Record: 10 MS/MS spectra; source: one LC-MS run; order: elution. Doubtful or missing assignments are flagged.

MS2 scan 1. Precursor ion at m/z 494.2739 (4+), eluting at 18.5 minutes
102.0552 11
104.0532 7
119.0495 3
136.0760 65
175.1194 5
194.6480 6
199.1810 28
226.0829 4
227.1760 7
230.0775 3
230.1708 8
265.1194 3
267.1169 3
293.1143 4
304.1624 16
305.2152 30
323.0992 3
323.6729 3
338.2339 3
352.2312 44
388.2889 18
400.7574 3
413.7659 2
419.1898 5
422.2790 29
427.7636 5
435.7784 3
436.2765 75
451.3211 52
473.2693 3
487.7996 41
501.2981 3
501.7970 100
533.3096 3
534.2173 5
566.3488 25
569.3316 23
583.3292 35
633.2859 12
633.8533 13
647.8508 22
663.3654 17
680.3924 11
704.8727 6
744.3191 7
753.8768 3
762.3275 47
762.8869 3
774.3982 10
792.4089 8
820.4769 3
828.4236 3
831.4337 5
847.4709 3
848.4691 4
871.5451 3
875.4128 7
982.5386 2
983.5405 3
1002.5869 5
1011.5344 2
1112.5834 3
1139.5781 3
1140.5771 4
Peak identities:
451.32	y1 +K[+304.2071]
566.35	y2 +D
680.39	y3 +N
352.23	b3(2+) +RK[+304.2071]N
400.76	b4(2+) +P
871.55	b5 +A
436.28	b5(2+)
1002.59	b6 +M
501.80	b6(2+)
583.33	b7(2+) +Y
647.85	b8(2+) +E
704.87	b9(2+) +N
663.37	y3-NH3
792.41	y4-NH3
427.76	b5-NH3(2+)
753.88	b10-NH3(2+)
230.08	int. ND
265.12	int. YE-CO
293.11	int. YE
102.06	E immonium
104.05	M immonium
136.08	Y immonium
305.22	whole tag
Top candidate: RK[+304.2071]NPAMYENDK[+304.2071]
Est. probability: 99%
Monoisotopic mass: 1973.0650 Da
Mass error: +0.8 ppm
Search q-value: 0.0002
Protein: Cytochrome b-c1 complex subunit 8 (Uqcrq, Q9CQ69)
Measured neutral mass: 1973.066 Da

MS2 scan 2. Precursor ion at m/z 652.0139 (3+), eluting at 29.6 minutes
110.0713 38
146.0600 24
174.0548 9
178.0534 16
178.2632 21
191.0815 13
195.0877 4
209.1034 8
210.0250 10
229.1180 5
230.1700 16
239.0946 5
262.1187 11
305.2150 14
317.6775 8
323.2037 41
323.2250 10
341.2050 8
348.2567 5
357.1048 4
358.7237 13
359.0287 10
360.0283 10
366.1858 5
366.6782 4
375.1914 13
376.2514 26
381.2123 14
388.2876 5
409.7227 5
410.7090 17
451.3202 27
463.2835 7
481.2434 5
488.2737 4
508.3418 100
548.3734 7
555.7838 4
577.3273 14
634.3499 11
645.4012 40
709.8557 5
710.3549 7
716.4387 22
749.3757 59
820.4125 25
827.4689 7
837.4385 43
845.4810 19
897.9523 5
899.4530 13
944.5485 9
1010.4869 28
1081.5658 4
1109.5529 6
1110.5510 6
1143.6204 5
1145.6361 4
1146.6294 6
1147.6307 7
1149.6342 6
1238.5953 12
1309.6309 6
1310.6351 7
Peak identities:
451.32	y1 +K[+304.2071]
508.34	y2 +G
645.40	y3 +H
323.20	y3(2+)
716.44	y4 +A
358.72	y4(2+)
845.48	y5 +E
944.55	y6 +V
376.25	b1 +[+304.2071]-A
463.28	b2 +S
577.33	b3 +N
634.35	b4 +G
749.38	b5 +D
820.41	b6 +A
1010.49	b7 +W[+3.9949]
1109.55	b8 +V
1238.60	b9 +E
1309.63	b10 +A
827.47	y5-H2O
348.26	a1
1081.57	a8
195.09	int. HG
209.10	int. AH
229.12	int. VE
262.12	int. AW[+3.9949]
110.07	H immonium
305.22	whole tag
1110.55	b8 13C
1310.64	b10 13C
Top candidate: [+304.2071]-ASNGDAW[+3.9949]VEAHGK[+304.2071]
Est. probability: 90%
Monoisotopic mass: 1953.0201 Da
Mass error: -0.1 ppm
Protein: Stress-70 protein, mitochondrial (Hspa9, P38647)
Measured neutral mass: 1953.020 Da

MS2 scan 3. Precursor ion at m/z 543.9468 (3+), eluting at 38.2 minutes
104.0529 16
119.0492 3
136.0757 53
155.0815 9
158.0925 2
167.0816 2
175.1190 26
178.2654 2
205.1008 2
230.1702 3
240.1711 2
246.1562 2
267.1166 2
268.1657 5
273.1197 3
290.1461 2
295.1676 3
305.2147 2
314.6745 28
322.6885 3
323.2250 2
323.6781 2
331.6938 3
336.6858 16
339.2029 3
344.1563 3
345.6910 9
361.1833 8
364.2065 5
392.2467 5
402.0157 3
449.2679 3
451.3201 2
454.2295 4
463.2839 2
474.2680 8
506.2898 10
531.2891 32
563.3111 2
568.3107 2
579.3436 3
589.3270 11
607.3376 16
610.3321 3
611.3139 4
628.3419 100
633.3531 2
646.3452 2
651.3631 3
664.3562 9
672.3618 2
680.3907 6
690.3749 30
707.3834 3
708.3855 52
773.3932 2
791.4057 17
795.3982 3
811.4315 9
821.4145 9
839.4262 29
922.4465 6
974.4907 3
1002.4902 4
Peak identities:
175.12	y1 +R
290.15	y2 +D
361.18	y3 +A
474.27	y4 +I
531.29	y5 +G
628.34	y6 +P
314.67	y6(2+)
791.41	y7 +Y
922.45	y8 +M
392.25	b1 +[+304.2071]-S
449.27	b2 +G
506.29	b3 +G
607.34	b4 +T
708.39	b5 +T
839.43	b6 +M
1002.49	b7 +Y
158.09	y1-NH3
273.12	y2-NH3
344.16	y3-NH3
610.33	y6-H2O
611.31	y6-NH3
773.39	y7-H2O
589.33	b4-H2O
690.37	b5-H2O
821.41	b6-H2O
579.34	a4
680.39	a5
811.43	a6
974.49	a7
155.08	int. PG
268.17	int. PGI
339.20	int. PGIA
454.23	int. PGIAD
104.05	M immonium
136.08	Y immonium
305.21	whole tag
Top candidate: [+304.2071]-SGGTTMYPGIADR
Est. probability: 50%
Could also be: [+304.2071]-SGGTTMYPGLADR [50%]
The sequence fits with Ile and with Leu.
Measured neutral mass: 1628.819 Da

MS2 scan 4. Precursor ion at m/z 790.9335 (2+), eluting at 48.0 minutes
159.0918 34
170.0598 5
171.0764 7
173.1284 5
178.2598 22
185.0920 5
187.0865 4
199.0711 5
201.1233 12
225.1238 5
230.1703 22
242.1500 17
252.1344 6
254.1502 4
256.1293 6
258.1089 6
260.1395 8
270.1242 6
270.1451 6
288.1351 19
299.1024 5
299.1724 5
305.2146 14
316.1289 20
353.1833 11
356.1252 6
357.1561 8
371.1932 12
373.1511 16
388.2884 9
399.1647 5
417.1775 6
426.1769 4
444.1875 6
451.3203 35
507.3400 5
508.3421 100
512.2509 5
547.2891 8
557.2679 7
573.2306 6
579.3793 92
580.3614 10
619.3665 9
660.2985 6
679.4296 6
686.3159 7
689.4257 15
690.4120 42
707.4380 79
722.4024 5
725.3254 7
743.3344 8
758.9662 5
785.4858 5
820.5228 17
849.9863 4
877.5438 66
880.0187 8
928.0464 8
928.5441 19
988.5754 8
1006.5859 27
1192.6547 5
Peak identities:
451.32	y1 +K[+304.2071]
508.34	y2 +G
579.38	y3 +A
707.44	y4 +Q
820.52	y5 +I
877.54	y6 +G
1006.59	y7 +E
201.12	b2 +LS
689.43	y4-H2O
690.41	y4-NH3
988.58	y7-H2O
270.15	b3-H2O
371.19	b4-H2O
557.27	b5-H2O
686.32	b6-H2O
743.33	b7-H2O
173.13	a2
242.15	int. IQ
260.14	int. TW-CO
270.12	int. TW-H2O
288.14	int. TW
299.17	int. GIQ
316.13	int. WE
373.15	int. WEG
399.16	int. TWE-H2O
417.18	int. TWE
159.09	W immonium
305.21	whole tag
Top candidate: LSSTWEGIQAGK[+304.2071]
Est. probability: 99%
Monoisotopic mass: 1579.8531 Da
Mass error: -0.4 ppm
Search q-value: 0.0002
Protein: Transaldolase (Taldo1, Q93092)
Measured neutral mass: 1579.852 Da

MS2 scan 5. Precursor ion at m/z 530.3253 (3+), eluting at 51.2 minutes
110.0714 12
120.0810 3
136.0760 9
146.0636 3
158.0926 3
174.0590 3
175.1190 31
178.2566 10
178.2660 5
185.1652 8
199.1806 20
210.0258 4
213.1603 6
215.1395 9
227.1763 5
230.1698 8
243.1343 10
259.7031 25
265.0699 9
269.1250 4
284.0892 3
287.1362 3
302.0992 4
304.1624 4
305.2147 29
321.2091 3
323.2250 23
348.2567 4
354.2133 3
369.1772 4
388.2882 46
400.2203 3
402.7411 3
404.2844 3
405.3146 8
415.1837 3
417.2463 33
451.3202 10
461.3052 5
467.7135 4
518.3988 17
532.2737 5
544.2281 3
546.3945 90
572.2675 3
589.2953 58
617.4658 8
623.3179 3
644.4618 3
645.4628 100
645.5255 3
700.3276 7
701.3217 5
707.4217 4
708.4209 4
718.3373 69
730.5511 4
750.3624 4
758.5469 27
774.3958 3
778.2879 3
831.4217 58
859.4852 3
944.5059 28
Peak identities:
175.12	y1 +R
304.16	y2 +E
417.25	y3 +L
532.27	y4 +D
589.30	y5 +G
718.34	y6 +E
831.42	y7 +I
944.51	y8 +I
546.39	b2 +K[+304.2071]L
645.46	b3 +V
758.55	b4 +I
158.09	y1-NH3
287.14	y2-NH3
400.22	y3-NH3
572.27	y5-NH3
700.33	y6-H2O
405.31	a1
518.40	a2
617.47	a3
730.55	a4
185.17	int. LV-CO
199.18	int. II-CO
213.16	int. LV
215.14	int. IE-CO
227.18	int. II
243.13	int. IE
284.09	int. EGD-H2O
302.10	int. EGD
415.18	int. IEGD
305.21	whole tag
Top candidate: K[+304.2071]LVIIEGDLER
Est. probability: 95%
Monoisotopic mass: 1587.9520 Da
Mass error: +1.3 ppm
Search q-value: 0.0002
Measured neutral mass: 1587.954 Da

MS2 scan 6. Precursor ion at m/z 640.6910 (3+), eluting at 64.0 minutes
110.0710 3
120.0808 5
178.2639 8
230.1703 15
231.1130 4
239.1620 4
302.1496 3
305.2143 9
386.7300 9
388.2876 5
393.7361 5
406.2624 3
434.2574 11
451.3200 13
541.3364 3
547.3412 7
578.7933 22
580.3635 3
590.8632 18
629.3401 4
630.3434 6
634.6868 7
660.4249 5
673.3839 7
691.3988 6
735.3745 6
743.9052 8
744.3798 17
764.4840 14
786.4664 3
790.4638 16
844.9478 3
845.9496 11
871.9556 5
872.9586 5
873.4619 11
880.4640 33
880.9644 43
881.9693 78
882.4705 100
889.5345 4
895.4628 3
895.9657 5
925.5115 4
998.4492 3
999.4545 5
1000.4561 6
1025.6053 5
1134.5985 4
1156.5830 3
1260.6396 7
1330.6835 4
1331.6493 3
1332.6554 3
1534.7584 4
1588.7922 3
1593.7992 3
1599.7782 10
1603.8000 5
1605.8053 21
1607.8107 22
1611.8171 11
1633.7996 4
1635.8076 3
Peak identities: none
Top candidate: no reliable match
Measured neutral mass: 1919.051 Da

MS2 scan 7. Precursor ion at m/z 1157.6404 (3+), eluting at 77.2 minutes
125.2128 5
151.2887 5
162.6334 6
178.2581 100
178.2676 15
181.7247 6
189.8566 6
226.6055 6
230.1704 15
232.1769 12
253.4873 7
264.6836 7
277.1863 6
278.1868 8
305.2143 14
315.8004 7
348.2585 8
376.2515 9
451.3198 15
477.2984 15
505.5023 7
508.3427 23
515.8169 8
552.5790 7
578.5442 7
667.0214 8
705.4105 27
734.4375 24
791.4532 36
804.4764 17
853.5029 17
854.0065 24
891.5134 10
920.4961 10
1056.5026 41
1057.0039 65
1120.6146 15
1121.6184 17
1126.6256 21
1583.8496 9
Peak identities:
451.32	y1 +K[+304.2071]
508.34	y2 +G
734.44	y4 +PE
791.45	y5 +G
920.50	y6 +E
1120.61	y8 +SL
376.25	b1 +[+304.2071]-A
477.30	b2 +T
705.41	b4 +ID
804.48	b5 +V
891.51	b6 +S
853.50	b11(2+)
348.26	a1
305.21	whole tag
854.01	b11(2+) 13C
1121.62	y8 13C
Top candidate: [+304.2071]-ATIDVSGPK[+304.2071]LDIETSDVSLEGPEGK[+304.2071] isolated at M+1
Est. probability: 99%
Monoisotopic mass: 3468.9021 Da
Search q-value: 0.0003
Protein: AHNAK nucleoprotein (Ahnak, E9Q616)
Measured neutral mass: 3469.899 Da (M+1 peak)

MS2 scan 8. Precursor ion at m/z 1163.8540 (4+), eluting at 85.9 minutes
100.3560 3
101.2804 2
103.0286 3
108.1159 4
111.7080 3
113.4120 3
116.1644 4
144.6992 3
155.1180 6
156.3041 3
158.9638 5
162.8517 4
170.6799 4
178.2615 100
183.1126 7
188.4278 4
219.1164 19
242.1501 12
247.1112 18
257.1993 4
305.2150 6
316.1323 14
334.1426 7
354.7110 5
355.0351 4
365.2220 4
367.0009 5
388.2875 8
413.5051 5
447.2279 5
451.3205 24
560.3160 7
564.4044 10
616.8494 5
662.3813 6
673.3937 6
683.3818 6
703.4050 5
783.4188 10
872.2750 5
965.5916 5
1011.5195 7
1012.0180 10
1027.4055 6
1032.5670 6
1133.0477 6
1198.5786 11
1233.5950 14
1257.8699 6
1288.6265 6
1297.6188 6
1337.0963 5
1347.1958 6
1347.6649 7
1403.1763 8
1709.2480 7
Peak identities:
451.32	y1 +K[+304.2071]
564.40	y2 +I
683.38	y8(2+)
783.42	y10(2+) +AE
1011.52	y14(2+)
247.11	b2 +M[+15.9949]V
334.14	b3 +S
447.23	b4 +L
560.32	b5 +L
1288.63	y19-NH3(2+)
183.11	b2-CH4SO
316.13	b3-H2O
616.85	b8-NH3(2+)
219.12	a2
662.38	int. K[+304.2071]ND
305.22	whole tag
1012.02	y14(2+) 13C
Top candidate: M[+15.9949]VSLLQEK[+304.2071]NDLQLQVQAEQDNLNDAEERC[+57.0215]DQLIK[+304.2071]
Est. probability: 90%
Monoisotopic mass: 4651.3719 Da
Mass error: +3.2 ppm
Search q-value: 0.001
Protein: Myosin-6 (Myh6, Q02566)
Measured neutral mass: 4651.387 Da

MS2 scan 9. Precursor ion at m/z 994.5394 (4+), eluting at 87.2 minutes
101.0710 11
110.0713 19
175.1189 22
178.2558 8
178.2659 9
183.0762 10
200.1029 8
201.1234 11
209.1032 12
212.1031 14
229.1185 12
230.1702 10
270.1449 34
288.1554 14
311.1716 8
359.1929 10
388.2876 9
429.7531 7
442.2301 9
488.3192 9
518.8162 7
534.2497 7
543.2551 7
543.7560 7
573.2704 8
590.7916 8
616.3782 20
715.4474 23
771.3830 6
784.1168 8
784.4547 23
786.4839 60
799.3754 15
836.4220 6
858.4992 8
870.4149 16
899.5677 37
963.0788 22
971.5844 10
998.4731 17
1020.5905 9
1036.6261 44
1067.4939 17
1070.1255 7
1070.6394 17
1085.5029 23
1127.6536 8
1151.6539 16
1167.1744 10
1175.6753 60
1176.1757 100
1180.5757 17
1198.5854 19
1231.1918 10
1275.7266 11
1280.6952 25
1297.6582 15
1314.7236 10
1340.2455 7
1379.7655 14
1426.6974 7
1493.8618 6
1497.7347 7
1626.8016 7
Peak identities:
175.12	y1 +R
488.32	y4 +SLI
616.38	y5 +Q
715.45	y6 +V
786.48	y7 +A
899.57	y8 +L
1036.63	y9 +H
518.82	y9(2+)
1151.65	y10 +D
1280.70	y11 +E
1379.77	y12 +V
963.08	y14(2+) +K[+304.2071]L
1020.59	y15(2+) +D
1070.13	y16(2+) +V
1175.68	y18(2+) +PN
784.12	y18(3+)
288.16	b3 +SSL
359.19	b4 +A
799.38	b8
870.41	b9 +A
998.47	b10 +Q
1085.50	b11 +S
543.26	b11(2+)
1198.59	b12 +L
1297.66	b13 +V
1426.70	b14 +E
1497.73	b15 +A
1231.19	y19-NH3(2+)
270.14	b3-H2O
442.23	b5-H2O
573.27	b6-H2O
1067.49	b11-H2O
534.25	b11-H2O(2+)
1180.58	b12-H2O
590.79	b12-H2O(2+)
771.38	a8
200.10	int. AQ
201.12	int. SL
209.10	int. AH
212.10	int. PN
229.12	int. VE
311.17	int. PNV
858.50	int. PNVDK[+304.2071]
971.58	int. PNVDK[+304.2071]L
101.07	Q immonium
110.07	H immonium
543.76	b11(2+) 13C
1176.18	y18(2+) 13C
Top candidate: SSLATMAHAQSLVEAQPNVDK[+304.2071]LVEDHLAVQSLIR
Est. probability: 99%
Monoisotopic mass: 3974.1220 Da
Mass error: +1.6 ppm
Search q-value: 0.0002
Protein: 2-oxoglutarate dehydrogenase complex component E1 (Ogdh, Q60597)
Measured neutral mass: 3974.128 Da

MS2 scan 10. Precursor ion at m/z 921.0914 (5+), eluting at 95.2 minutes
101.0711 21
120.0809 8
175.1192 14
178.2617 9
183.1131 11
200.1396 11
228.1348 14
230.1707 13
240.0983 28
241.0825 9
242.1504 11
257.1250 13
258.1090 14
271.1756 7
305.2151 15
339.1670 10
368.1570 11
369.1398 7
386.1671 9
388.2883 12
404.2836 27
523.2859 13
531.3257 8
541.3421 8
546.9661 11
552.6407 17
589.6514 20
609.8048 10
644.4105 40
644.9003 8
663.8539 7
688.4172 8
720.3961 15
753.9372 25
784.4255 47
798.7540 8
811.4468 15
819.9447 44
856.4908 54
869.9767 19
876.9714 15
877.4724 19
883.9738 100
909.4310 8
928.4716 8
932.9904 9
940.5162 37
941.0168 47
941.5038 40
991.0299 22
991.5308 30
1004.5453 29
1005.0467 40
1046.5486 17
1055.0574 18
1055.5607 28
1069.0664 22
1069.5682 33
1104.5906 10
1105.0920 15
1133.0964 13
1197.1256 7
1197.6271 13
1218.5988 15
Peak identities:
175.12	y1 +R
531.33	y5
644.41	y6 +L
856.49	y8 +PD
644.90	y9(2+) +K[+304.2071]
688.42	y10(2+) +S
753.94	y11(2+) +M
811.45	y12(2+) +D
876.97	y13(2+) +M
991.03	y15(2+) +VE
1055.06	y16(2+) +Q
1104.59	y17(2+) +V
404.28	b1 +[+304.2071]-V
541.34	b2 +H
271.18	b2(2+)
928.47	b5 +EEE
663.85	b8(2+) +IRE
720.40	b9(2+) +L
784.43	b10(2+) +Q
523.29	b10(3+)
819.94	b11(2+) +A
546.97	b11(3+)
883.97	b12(2+) +Q
589.65	b12(3+)
940.52	b13(2+) +L
1004.55	b14(2+) +Q
1069.07	b15(2+) +E
1133.10	b16(2+) +Q
1197.13	b17(2+) +Q
1046.55	y16-NH3(2+)
200.14	int. QV-CO
228.13	int. QV
240.10	int. QE-H2O
242.15	int. LQ
257.13	int. QQ
258.11	int. QE
368.16	int. QEQ-H2O
386.17	int. QEQ
101.07	Q immonium
305.22	whole tag
877.47	y13(2+) 13C
941.02	b13(2+) 13C
991.53	y15(2+) 13C
1005.05	b14(2+) 13C
1055.56	y16(2+) 13C
1069.57	b15(2+) 13C
1105.09	y17(2+) 13C
1197.63	b17(2+) 13C
Top candidate: [+304.2071]-VHEEEIRELQAQLQEQQVQVEMDMSK[+304.2071]PDLTAALR isolated at M+1
Est. probability: 98%
Monoisotopic mass: 4599.3922 Da
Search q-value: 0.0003
Protein: Desmin (Des, P31001)
Measured neutral mass: 4600.421 Da (M+1 peak)

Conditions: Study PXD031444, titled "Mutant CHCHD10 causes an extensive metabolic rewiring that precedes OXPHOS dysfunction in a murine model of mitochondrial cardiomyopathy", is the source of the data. Species sampled: Mus musculus. The sample: material: heart. The proteins underwent trypsin digestion. Fragmentation by HCD; spectra measured on Orbitrap Fusion Lumos.